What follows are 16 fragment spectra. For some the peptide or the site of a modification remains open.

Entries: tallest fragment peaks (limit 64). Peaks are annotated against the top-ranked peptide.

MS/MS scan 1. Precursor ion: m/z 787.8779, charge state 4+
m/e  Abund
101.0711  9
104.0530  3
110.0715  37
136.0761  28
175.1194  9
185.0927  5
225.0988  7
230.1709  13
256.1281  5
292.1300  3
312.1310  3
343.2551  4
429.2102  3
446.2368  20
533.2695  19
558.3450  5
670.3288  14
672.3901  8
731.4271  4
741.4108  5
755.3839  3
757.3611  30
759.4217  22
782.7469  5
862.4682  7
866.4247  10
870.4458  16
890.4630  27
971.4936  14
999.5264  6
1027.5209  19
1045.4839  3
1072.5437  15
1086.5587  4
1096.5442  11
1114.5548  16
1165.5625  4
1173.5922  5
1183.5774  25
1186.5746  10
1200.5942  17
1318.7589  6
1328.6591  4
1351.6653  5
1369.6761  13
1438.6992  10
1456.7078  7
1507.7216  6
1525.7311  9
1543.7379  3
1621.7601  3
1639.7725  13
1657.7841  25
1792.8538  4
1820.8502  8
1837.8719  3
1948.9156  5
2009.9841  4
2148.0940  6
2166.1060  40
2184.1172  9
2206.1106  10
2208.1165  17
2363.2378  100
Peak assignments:
175.1194: y1
446.2368: y4
533.2695: y5
670.3288: y6
757.3611: y7
870.4458: y8
971.4936: y9
1072.5437: y10
1200.5942: y11
1328.6591: y12
343.2551: b1
558.3450: b3
672.3901: b4
759.4217: b5
890.4630: b6
1027.5209: b7
1114.5548: b8
1369.6761: b11
1456.7078: b12
1543.7379: b13
1657.7841: b14
1820.8502: b15
1948.9156: b16
429.2102: y4-NH3
741.4108: b5-H2O
1096.5442: b8-H2O
1183.5774: b9-H2O
1351.6653: b11-H2O
1438.6992: b12-H2O
1525.7311: b13-H2O
1639.7725: b14-H2O
731.4271: a5
862.4682: a6
999.5264: a7
1086.5587: a8
1792.8538: a15
185.0927: internal-SP
225.0988: internal-HS
256.1281: internal-SPA
292.1300: internal-YQ
312.1310: internal-HSS
101.0711: imm. Q
104.0530: imm. M
110.0715: imm. H
136.0761: imm. Y
230.1709: cleaved tag
Interpretation: (+229.16)-LSQNSMHSSPASSNYQQTTISHSPSSR 0.99
Modified residues: a TMT 6/10/11-plex tag on the N-terminus; Calculated mass: 3147.4842 Da; Organism: Homo sapiens

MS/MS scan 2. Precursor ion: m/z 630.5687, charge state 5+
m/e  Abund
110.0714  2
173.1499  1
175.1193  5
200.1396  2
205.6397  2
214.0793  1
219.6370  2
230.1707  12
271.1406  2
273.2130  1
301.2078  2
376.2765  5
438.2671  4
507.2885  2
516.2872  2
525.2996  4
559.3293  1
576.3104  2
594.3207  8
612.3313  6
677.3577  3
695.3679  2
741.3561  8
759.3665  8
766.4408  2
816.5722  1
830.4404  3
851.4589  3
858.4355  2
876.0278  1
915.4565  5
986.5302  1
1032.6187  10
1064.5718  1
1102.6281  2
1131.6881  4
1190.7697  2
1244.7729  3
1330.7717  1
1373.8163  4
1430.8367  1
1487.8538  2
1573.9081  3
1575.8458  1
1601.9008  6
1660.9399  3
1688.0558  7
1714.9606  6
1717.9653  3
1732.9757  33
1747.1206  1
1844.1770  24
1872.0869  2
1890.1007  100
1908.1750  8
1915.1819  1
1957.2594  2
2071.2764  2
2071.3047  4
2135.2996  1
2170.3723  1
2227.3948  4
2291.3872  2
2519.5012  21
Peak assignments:
376.2765: y1
1908.1750: y11
2135.2996: y13
2291.3872: y15
301.2078: b1
438.2671: b2
219.6370: b2(2+)
525.2996: b3
612.3313: b4
759.3665: b5
858.4355: b6
915.4565: b7
816.5722: y3-CH4SO
1190.7697: y7-CH4SO
1747.1206: y10-CH4SO
1844.1770: y11-CH4SO
1957.2594: y12-CH4SO
2071.3047: y13-CH4SO
2170.3723: y14-CH4SO
2227.3948: y15-CH4SO
507.2885: b3-H2O
594.3207: b4-H2O
695.3679: b5-CH4SO
741.3561: b5-H2O
851.4589: b7-CH4SO
1064.5718: b9-CH4SO
273.2130: a1
830.4404: a6
110.0714: imm. H
230.1707: cleaved tag
Interpretation: (+229.16)-AHSSM(+15.99)VGVNLPQK(+229.16)AGGFLM(+15.99)K(+229.16)K(+229.16) 0.99
Modified residues: a TMT 6/10/11-plex tag on the N-terminus, oxidation on M5, a TMT 6/10/11-plex tag on K13, oxidation on M19, a TMT 6/10/11-plex tag on K20 and a TMT 6/10/11-plex tag on K21; Calculated mass: 3147.8072 Da; Organism: Homo sapiens

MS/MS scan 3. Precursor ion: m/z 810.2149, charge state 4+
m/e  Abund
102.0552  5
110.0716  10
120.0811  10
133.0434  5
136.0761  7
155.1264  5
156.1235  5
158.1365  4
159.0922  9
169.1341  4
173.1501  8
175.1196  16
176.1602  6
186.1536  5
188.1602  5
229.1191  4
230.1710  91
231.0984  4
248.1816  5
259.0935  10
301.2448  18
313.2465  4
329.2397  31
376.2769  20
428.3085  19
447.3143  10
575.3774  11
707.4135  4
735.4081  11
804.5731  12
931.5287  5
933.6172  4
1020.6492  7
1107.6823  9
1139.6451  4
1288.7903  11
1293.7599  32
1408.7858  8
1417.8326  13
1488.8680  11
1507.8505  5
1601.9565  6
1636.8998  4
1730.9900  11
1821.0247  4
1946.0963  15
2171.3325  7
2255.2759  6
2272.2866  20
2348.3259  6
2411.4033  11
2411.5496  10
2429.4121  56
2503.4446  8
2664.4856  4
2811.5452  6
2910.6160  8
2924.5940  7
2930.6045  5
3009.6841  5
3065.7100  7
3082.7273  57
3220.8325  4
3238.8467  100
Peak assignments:
376.2769: y1
447.3143: y2
804.5731: y3
933.6172: y4
1020.6492: y5
1107.6823: y6
1293.7599: y7
1408.7858: y8
1507.8505: y9
1636.8998: y10
1821.0247: y12
2503.4446: y16
329.2397: b1
428.3085: b2
575.3774: b3
735.4081: b4
931.5287: b6
1288.7903: b7
1417.8326: b8
1488.8680: b9
1601.9565: b10
1730.9900: b11
301.2448: a1
707.4135: a4
102.0552: imm. E
120.0811: imm. F
133.0434: imm. C(cam)
159.0922: imm. W
230.1710: cleaved tag
Interpretation: (+229.16)-VVFC(+57.02)PVK(+229.16)EALEVDWSSEK(+229.16)AK(+229.16) 0.99
Modified residues: a TMT 6/10/11-plex tag on the N-terminus, carbamidomethylation on C4, a TMT 6/10/11-plex tag on K7, a TMT 6/10/11-plex tag on K18 and a TMT 6/10/11-plex tag on K20; Calculated mass: 3236.8290 Da; Organism: Homo sapiens

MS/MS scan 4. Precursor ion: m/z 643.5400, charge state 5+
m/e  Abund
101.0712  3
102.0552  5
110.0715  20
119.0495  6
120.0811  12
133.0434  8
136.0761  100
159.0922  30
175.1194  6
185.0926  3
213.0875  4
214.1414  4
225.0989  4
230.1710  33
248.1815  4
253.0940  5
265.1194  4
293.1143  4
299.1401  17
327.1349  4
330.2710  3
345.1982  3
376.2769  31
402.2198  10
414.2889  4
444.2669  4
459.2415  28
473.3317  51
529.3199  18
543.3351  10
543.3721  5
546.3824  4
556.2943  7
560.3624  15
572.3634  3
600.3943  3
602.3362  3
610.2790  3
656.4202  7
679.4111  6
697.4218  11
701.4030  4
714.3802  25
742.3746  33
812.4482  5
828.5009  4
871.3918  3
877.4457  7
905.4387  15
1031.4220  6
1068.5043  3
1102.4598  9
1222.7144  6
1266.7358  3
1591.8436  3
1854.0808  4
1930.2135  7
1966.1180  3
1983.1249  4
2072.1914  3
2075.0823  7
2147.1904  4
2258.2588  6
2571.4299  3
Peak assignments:
376.2769: y1
473.3317: y2
560.3624: y3
697.4218: y4
812.4482: y5
1854.0808: y12
1983.1249: y13
402.2198: b2
459.2415: b3
556.2943: b4
742.3746: b5
905.4387: b6
1068.5043: b7
543.3351: y3-NH3
679.4111: y4-H2O
714.3802: a5
877.4457: a6
185.0926: internal-SP
225.0989: internal-HS
253.0940: internal-DH
265.1194: internal-YE-CO
293.1143: internal-YE
299.1401: internal-YY-CO
327.1349: internal-YY
600.3943: internal-K(+229.16)EL
602.3362: internal-DK(+229.16)E
102.0552: imm. E
110.0715: imm. H
136.0761: imm. Y
159.0922: imm. W
230.1710: cleaved tag
Interpretation: (+229.16)-GDGPWYYYETIDK(+229.16)ELIDHSPK(+229.16) 0.99
Modified residues: a TMT 6/10/11-plex tag on the N-terminus, a TMT 6/10/11-plex tag on K13 and a TMT 6/10/11-plex tag on K21; Calculated mass: 3212.6639 Da; Organism: Homo sapiens

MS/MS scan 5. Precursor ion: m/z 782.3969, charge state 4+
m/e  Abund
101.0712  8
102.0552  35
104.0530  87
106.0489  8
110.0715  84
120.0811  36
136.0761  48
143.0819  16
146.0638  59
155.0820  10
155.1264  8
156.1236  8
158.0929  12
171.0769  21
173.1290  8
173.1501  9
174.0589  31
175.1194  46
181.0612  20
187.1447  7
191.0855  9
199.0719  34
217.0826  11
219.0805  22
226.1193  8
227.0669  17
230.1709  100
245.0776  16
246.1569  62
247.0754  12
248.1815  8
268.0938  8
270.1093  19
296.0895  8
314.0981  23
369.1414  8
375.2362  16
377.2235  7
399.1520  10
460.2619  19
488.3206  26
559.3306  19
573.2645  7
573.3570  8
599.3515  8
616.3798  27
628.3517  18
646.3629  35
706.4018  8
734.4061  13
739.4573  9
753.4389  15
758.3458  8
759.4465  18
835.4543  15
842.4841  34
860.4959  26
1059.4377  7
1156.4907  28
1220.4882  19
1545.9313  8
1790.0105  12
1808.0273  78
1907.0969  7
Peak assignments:
175.1194: y1
246.1569: y2
1220.4882: y11
460.2619: b2
559.3306: b3
646.3629: b4
759.4465: b5
860.4959: b6
1545.9313: b10
1808.0273: b12
1907.0969: b13
158.0929: y1-NH3
573.2645: y5-CH4SO
758.3458: y7-CH4SO
1059.4377: y10-CH4SO
1156.4907: y11-CH4SO
628.3517: b4-H2O
842.4841: b6-H2O
1790.0105: b12-H2O
270.1093: internal-PGD
399.1520: internal-PGDE
573.3570: internal-TNK(+229.16)
734.4061: internal-NK(+229.16)FD
102.0552: imm. E
104.0530: imm. M
120.0811: imm. F
230.1709: cleaved tag
Interpretation: (+229.16)-TEVSLTLTNK(+229.16)FDVPGDENAEM(+15.99)DAR 0.90
Modified residues: a TMT 6/10/11-plex tag on the N-terminus, a TMT 6/10/11-plex tag on K10 and oxidation on M21; Calculated mass: 3125.5593 Da; Organism: Homo sapiens

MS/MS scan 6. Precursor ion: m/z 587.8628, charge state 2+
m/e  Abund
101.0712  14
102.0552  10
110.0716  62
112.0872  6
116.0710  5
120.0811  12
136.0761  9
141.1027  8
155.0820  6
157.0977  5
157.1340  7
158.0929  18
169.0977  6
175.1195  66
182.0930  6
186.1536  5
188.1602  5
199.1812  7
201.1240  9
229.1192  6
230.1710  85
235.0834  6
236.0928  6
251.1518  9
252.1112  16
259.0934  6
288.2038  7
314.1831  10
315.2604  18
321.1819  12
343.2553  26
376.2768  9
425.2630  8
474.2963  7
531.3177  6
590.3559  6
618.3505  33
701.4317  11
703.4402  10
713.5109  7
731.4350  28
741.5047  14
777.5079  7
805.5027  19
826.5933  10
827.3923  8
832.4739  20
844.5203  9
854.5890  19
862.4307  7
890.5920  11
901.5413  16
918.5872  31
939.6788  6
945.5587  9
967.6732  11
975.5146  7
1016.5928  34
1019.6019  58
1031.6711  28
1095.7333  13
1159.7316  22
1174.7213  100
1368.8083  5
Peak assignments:
175.1195: y1
701.4317: y7
832.4739: y8
343.2553: b1
474.2963: b2
531.3177: b3
618.3505: b4
731.4350: b5
844.5203: b6
901.5413: b7
158.0929: y1-NH3
314.1831: y3-NH3
315.2604: a1
590.3559: a4
703.4402: a5
1174.7213: precursor
112.0872: imm. R-NH3
230.1710: cleaved tag
Interpretation: (+229.16)-LMGSILGVR 0.99
Modified residues: a TMT 6/10/11-plex tag on the N-terminus; Calculated mass: 1173.7107 Da; Organism: Homo sapiens

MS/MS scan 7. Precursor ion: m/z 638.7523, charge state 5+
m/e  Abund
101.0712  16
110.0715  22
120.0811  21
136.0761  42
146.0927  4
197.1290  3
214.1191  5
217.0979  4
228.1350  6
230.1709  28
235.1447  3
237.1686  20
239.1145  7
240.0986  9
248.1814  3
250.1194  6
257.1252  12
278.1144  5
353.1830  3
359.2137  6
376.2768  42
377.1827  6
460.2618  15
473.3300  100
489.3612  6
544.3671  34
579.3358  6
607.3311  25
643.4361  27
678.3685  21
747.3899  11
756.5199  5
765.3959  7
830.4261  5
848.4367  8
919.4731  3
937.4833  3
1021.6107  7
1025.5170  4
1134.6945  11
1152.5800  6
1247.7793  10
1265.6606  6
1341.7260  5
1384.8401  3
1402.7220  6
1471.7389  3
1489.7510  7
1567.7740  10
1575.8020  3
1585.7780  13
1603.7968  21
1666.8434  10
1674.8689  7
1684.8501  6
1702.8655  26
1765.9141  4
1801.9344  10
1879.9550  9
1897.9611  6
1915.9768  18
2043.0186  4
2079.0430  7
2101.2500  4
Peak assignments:
376.2768: y1
473.3300: y2
237.1686: y2(2+)
544.3671: y3
643.4361: y4
756.5199: y5
359.2137: b1
460.2618: b2
607.3311: b3
678.3685: b4
765.3959: b5
937.4833: b7
1152.5800: b9
1265.6606: b10
1402.7220: b11
1489.7510: b12
1603.7968: b13
1702.8655: b14
1801.9344: b15
1915.9768: b16
2079.0430: b17
747.3899: b5-H2O
848.4367: b6-H2O
919.4731: b7-H2O
1471.7389: b12-H2O
1585.7780: b13-H2O
1684.8501: b14-H2O
1897.9611: b16-H2O
579.3358: a3
1575.8020: a13
1674.8689: a14
214.1191: internal-NV
228.1350: internal-VQ
250.1194: internal-NY-CO
257.1252: internal-QQ
278.1144: internal-NY
377.1827: internal-VNY
101.0712: imm. Q
110.0715: imm. H
120.0811: imm. F
136.0761: imm. Y
230.1709: cleaved tag
Interpretation: (+229.16)-ETFASTASQLHSNVVNYVQQIVAPK(+229.16) 0.99
Modified residues: a TMT 6/10/11-plex tag on the N-terminus and a TMT 6/10/11-plex tag on K25; Calculated mass: 3188.7236 Da; Organism: Homo sapiens

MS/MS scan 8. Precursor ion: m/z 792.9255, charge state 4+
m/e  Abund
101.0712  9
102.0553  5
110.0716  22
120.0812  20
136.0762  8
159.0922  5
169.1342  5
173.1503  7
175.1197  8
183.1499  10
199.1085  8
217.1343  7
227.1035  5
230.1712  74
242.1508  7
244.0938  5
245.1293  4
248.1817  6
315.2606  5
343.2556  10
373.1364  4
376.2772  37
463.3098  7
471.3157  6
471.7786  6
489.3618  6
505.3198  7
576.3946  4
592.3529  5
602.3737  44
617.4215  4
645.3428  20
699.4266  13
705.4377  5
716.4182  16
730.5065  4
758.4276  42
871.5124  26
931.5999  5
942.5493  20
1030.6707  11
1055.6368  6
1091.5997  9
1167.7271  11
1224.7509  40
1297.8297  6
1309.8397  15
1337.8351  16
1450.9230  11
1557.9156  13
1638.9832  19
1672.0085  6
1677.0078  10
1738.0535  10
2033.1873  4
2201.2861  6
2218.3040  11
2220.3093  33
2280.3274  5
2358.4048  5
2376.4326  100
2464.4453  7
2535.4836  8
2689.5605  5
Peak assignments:
376.2772: y1
505.3198: y2
602.3737: y3
716.4182: y4
645.3428: b5
758.4276: b6
871.5124: b7
942.5493: b8
1055.6368: b9
373.1364: internal-QED
101.0712: imm. Q
102.0553: imm. E
230.1712: cleaved tag
Interpretation: (+229.16)-EAGSALLALQQTALQEDQENINPEK(+229.16) 0.90
Modified residues: a TMT 6/10/11-plex tag on the N-terminus and a TMT 6/10/11-plex tag on K25; Calculated mass: 3167.6716 Da; Organism: Homo sapiens

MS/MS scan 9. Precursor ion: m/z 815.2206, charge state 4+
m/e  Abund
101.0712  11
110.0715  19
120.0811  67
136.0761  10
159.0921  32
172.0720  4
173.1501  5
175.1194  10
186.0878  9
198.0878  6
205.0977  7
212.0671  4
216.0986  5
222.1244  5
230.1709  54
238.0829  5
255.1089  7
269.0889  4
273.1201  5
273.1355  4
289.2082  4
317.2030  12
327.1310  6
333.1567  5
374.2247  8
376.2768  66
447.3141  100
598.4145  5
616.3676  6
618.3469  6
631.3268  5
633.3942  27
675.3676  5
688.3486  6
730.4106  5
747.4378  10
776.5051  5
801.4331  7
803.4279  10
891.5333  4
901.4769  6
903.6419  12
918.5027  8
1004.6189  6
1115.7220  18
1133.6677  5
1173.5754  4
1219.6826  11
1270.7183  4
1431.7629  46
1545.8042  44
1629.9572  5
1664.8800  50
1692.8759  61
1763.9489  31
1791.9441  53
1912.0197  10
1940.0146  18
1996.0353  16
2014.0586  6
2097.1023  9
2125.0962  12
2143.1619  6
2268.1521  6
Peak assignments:
376.2768: y1
903.6419: y4
1115.7220: y6
2143.1619: b14
101.0712: imm. Q
230.1709: cleaved tag
Interpretation: (+229.16)-ELENIIQETEK(+229.16)ELDPDGLK(+229.16)K(+229.16) 0.60

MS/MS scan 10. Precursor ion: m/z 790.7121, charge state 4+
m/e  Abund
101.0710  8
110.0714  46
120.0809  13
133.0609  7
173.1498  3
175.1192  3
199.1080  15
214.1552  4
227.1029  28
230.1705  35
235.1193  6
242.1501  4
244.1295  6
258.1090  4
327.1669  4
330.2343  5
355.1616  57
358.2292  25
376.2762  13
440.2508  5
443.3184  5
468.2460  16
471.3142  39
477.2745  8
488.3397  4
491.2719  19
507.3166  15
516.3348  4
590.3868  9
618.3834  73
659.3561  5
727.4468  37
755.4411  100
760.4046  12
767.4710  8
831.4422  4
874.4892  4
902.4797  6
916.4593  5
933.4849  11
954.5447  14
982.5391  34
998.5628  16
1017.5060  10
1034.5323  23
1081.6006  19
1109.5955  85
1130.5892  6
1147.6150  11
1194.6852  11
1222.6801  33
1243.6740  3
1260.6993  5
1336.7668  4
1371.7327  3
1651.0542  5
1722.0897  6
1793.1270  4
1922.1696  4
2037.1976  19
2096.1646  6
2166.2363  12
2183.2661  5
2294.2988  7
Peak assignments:
376.2762: y1
507.3166: y2
767.4710: y4
1651.0542: b8
1722.0897: b9
1793.1270: b10
1922.1696: b11
2037.1976: b12
2166.2363: b13
2294.2988: b14
101.0710: imm. Q
110.0714: imm. H
120.0809: imm. F
230.1705: cleaved tag
Interpretation: (+229.16)-K(+229.16)LVHDK(+229.16)ELAAEDEQVFLMK(+229.16) 0.90
Modified residues: a TMT 6/10/11-plex tag on the N-terminus, a TMT 6/10/11-plex tag on K1, a TMT 6/10/11-plex tag on K6 and a TMT 6/10/11-plex tag on K19; Calculated mass: 3158.8185 Da; Organism: Homo sapiens

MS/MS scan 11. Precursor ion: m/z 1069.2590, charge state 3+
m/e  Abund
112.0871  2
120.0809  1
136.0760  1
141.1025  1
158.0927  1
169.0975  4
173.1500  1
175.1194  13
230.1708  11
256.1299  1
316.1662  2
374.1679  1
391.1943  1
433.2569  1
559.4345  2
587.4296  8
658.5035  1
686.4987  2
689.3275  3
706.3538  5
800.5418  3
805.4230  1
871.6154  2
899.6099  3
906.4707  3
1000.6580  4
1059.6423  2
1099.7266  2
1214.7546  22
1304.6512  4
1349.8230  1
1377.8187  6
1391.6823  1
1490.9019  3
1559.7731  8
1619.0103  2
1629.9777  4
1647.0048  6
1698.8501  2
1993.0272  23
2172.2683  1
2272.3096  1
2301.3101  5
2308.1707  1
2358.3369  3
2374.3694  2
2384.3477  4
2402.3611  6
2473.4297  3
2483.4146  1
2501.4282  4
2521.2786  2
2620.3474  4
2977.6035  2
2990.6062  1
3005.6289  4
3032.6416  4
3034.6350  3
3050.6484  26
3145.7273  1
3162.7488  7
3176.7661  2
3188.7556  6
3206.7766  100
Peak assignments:
175.1194: y1
391.1943: y3
706.3538: y6
805.4230: y7
906.4707: y8
1304.6512: y12
1391.6823: y13
1559.7731: y15
587.4296: b1
686.4987: b2
800.5418: b3
899.6099: b4
1000.6580: b5
1099.7266: b6
1214.7546: b7
1377.8187: b8
1490.9019: b9
1647.0048: b10
158.0927: y1-NH3
374.1679: y3-NH3
689.3275: y6-NH3
1698.8501: y16-NH3
1629.9777: b10-NH3
2384.3477: b18-NH3
2483.4146: b19-NH3
559.4345: a1
658.5035: a2
871.6154: a4
1349.8230: a8
1619.0103: a10
256.1299: internal-PAS
316.1662: internal-PAF
433.2569: internal-YIR
112.0871: imm. R-NH3
120.0809: imm. F
136.0760: imm. Y
230.1708: cleaved tag
Interpretation: (+229.16)-K(+229.16)VNVTVDYIRPASPATETVPAFSER 0.99
Modified residues: a TMT 6/10/11-plex tag on the N-terminus and a TMT 6/10/11-plex tag on K1; Calculated mass: 3204.7549 Da; Organism: Homo sapiens

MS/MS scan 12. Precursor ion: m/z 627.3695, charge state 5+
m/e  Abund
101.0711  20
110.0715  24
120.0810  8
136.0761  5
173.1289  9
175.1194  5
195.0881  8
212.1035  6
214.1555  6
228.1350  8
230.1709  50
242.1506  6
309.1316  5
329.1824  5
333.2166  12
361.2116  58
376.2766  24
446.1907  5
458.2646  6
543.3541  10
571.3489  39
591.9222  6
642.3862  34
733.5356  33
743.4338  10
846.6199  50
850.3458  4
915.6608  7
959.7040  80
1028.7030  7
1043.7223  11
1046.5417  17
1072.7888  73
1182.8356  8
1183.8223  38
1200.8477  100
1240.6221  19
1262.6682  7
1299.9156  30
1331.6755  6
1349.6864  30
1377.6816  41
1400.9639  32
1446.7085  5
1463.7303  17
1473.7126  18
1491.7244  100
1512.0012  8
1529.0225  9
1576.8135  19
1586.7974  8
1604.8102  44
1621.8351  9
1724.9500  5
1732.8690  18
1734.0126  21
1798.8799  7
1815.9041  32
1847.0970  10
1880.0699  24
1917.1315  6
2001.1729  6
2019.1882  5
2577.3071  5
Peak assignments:
376.2766: y1
733.5356: y2
846.6199: y3
959.7040: y4
1072.7888: y5
1200.8477: y6
1299.9156: y7
1400.9639: y8
1529.0225: y9
361.2116: b1
458.2646: b2
571.3489: b3
642.3862: b4
743.4338: b5
1046.5417: b8
1240.6221: b10
1377.6816: b11
1491.7244: b12
1604.8102: b13
1732.8690: b14
1183.8223: y6-NH3
1512.0012: y9-NH3
1473.7126: b12-H2O
1586.7974: b13-H2O
1815.9041: b15-H2O
333.2166: a1
543.3541: a3
1349.6864: a11
1463.7303: a12
1576.8135: a13
195.0881: internal-HG
214.1555: internal-LQ-CO
228.1350: internal-NL
242.1506: internal-LQ
309.1316: internal-GHN
329.1824: internal-QTV
446.1907: internal-HGHN
101.0711: imm. Q
110.0715: imm. H
230.1709: cleaved tag
Interpretation: (+229.16)-MPLATSTDHGHNLQTVQLLIK(+229.16)K(+229.16) 0.99
Modified residues: a TMT 6/10/11-plex tag on the N-terminus, a TMT 6/10/11-plex tag on K21 and a TMT 6/10/11-plex tag on K22; Calculated mass: 3131.8098 Da; Organism: Homo sapiens

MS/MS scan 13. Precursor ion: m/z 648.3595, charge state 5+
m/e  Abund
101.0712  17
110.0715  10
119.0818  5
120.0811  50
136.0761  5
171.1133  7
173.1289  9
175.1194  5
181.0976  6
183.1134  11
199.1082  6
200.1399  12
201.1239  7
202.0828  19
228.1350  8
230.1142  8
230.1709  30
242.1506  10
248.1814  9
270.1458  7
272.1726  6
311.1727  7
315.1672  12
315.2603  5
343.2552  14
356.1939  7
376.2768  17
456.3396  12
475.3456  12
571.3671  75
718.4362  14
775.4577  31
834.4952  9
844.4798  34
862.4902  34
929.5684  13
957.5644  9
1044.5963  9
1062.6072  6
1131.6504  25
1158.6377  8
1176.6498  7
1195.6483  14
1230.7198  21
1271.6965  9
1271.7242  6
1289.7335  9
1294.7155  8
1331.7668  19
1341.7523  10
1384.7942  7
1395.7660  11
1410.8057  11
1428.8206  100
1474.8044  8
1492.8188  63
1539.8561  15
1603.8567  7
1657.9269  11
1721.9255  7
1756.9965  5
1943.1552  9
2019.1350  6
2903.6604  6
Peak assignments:
175.1194: y1
272.1726: y2
1195.6483: y8
1294.7155: y9
1395.7660: y10
1492.8188: y11
1721.9255: y13
343.2552: b1
456.3396: b2
571.3671: b3
718.4362: b4
775.4577: b5
862.4902: b6
1062.6072: b8
1176.6498: b9
1289.7335: b10
356.1939: y3-NH3
1131.6504: y8-CH4SO
1230.7198: y9-CH4SO
1331.7668: y10-CH4SO
1428.8206: y11-CH4SO
1474.8044: y11-H2O
1603.8567: y12-NH3
1657.9269: y13-CH4SO
1756.9965: y14-CH4SO
844.4798: b6-H2O
957.5644: b7-H2O
1044.5963: b8-H2O
1158.6377: b9-H2O
1271.7242: b10-H2O
315.2603: a1
834.4952: a6
171.1133: internal-PT-CO
173.1289: internal-SL-CO
181.0976: internal-PT-H2O
183.1134: internal-SL-H2O
199.1082: internal-PT
200.1399: internal-NL-CO
201.1239: internal-SL
202.0828: internal-SN
228.1350: internal-NL
230.1142: internal-TQ
242.1506: internal-LQ
315.1672: internal-LSN
101.0712: imm. Q
120.0811: imm. F
230.1709: cleaved tag
Interpretation: (+229.16)-LLDFGSLSNLQVTQPTVGM(+15.99)NFK(+229.16)TPR 0.99
Modified residues: a TMT 6/10/11-plex tag on the N-terminus, oxidation on M19 and a TMT 6/10/11-plex tag on K22; Calculated mass: 3236.7633 Da; Organism: Homo sapiens

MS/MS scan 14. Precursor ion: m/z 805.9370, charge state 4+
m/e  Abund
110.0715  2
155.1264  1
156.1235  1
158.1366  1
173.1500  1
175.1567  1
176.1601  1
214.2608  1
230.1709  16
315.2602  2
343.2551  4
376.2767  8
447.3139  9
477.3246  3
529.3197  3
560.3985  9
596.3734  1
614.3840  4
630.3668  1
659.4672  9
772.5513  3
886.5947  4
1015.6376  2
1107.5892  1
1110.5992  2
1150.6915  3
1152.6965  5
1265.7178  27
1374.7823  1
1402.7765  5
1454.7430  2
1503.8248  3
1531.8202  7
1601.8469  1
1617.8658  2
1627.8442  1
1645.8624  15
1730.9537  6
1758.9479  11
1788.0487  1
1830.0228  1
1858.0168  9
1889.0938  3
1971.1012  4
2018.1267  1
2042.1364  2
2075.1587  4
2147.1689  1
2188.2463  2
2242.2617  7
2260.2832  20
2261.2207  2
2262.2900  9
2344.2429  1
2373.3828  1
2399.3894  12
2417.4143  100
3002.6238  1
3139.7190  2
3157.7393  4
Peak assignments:
376.2767: y1
477.3246: y2
614.3840: y3
596.3734: y3-H2O
110.0715: imm. H
230.1709: cleaved tag
Interpretation: (+229.16)-K(+229.16)LLEGEESRLESGMQNM(+15.99)SIHTK(+229.16) 0.40 or (+229.16)-K(+229.16)LLEGEESRLESGM(+15.99)QNMSIHTK(+229.16) 0.20

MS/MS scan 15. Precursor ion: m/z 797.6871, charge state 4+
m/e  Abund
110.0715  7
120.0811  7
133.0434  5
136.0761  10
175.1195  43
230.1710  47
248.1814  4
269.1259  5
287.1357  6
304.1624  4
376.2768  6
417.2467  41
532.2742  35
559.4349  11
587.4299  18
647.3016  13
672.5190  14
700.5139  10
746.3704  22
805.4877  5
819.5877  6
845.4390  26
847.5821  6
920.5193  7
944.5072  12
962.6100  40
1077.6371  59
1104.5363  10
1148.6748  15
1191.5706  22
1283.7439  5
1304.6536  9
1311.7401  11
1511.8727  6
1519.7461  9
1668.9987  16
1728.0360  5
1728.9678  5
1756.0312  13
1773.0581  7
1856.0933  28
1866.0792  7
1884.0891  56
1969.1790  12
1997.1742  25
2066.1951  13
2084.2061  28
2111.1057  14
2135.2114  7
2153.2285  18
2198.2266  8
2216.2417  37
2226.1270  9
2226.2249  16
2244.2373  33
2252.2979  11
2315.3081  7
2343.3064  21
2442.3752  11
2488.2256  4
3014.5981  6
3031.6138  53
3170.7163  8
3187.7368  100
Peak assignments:
175.1195: y1
304.1624: y2
417.2467: y3
532.2742: y4
647.3016: y5
746.3704: y6
845.4390: y7
944.5072: y8
1104.5363: y9
1191.5706: y10
1304.6536: y11
1519.7461: y13
2111.1057: y16
2226.1270: y17
2488.2256: y19
587.4299: b1
700.5139: b2
847.5821: b3
962.6100: b4
1077.6371: b5
1148.6748: b6
1311.7401: b7
1668.9987: b8
1756.0312: b9
1884.0891: b10
1997.1742: b11
2084.2061: b12
2244.2373: b13
2343.3064: b14
2442.3752: b15
287.1357: y2-NH3
1866.0792: b10-H2O
2066.1951: b12-H2O
2226.2249: b13-H2O
559.4349: a1
672.5190: a2
819.5877: a3
1283.7439: a7
1728.0360: a9
1856.0933: a10
1969.1790: a11
2216.2417: a13
2315.3081: a14
3187.7368: precursor
120.0811: imm. F
133.0434: imm. C(cam)
136.0761: imm. Y
230.1710: cleaved tag
Interpretation: (+229.16)-K(+229.16)IFDDAYK(+229.16)SQLSC(+57.02)VVVDDIER 0.99
Modified residues: a TMT 6/10/11-plex tag on the N-terminus, a TMT 6/10/11-plex tag on K1, a TMT 6/10/11-plex tag on K8 and carbamidomethylation on C13; Calculated mass: 3186.7203 Da; Organism: Homo sapiens

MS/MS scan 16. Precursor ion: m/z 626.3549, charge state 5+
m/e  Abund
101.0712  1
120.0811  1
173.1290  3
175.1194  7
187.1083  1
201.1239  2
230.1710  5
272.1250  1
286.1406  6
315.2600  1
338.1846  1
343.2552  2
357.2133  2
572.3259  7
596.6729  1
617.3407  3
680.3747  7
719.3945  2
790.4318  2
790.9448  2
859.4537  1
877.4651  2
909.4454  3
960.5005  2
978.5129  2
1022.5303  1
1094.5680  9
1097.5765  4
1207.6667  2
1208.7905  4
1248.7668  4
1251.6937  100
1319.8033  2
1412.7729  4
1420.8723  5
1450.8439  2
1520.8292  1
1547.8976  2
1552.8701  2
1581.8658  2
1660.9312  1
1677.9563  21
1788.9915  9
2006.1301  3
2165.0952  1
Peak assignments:
1248.7668: y10
1319.8033: y11
1450.8439: y12
1547.8976: y13
343.2552: b1
1412.7729: b12
315.2600: a1
230.1710: cleaved tag
Interpretation: (+229.16)-IVAERPGTNSTGPAPMAPPRAPGPLSK(+229.16) 0.60

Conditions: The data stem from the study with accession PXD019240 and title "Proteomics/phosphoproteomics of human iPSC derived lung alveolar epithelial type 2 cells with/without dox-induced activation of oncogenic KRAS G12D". Sample source (organism): Homo sapiens. Protein cleavage by trypsin. Instrument | Q Exactive HF-X. The software merged each recognised isotope cluster into one peak at charge 1.